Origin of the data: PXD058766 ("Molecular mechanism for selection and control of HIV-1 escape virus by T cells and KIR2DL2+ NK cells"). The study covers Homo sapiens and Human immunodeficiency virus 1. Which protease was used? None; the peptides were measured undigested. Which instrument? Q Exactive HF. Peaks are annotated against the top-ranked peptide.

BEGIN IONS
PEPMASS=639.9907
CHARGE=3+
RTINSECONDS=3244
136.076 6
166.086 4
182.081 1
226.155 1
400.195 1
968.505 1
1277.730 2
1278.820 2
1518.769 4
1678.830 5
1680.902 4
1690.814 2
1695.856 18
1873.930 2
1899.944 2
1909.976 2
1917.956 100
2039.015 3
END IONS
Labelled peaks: 400.20 b4 | 1518.77 y13 | 1678.83 b15-NH3 | 1690.81 y15 | 1695.86 b15 | 1917.96 precursor
Leading candidate: ARGDFFRATSRLTTDFG - 0.60